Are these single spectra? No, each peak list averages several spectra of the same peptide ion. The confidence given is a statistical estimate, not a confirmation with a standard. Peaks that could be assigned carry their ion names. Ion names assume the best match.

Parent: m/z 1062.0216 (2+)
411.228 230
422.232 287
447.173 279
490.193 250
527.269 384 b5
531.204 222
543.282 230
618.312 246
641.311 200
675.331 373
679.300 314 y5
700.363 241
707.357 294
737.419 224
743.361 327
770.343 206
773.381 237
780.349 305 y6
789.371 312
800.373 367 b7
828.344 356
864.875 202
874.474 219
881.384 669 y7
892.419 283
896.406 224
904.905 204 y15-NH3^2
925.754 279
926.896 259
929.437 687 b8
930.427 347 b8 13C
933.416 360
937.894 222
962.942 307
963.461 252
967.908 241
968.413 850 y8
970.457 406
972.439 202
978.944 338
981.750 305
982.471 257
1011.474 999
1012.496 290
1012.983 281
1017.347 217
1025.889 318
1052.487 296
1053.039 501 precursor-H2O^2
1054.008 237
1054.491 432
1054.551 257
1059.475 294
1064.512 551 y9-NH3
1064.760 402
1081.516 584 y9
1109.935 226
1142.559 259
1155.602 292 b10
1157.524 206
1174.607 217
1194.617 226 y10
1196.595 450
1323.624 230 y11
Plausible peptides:
1. LAINDC(+57.02)LELLSTTM(+15.99)DELR 90%
Share of listed intensity explained: 31%; Bond coverage: 8 of 17; Residues the ladder does not order: L1-D5, C6-L7, M14-R18

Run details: Material from Zea mays was analysed. The technique used to fragment the peptides was CID.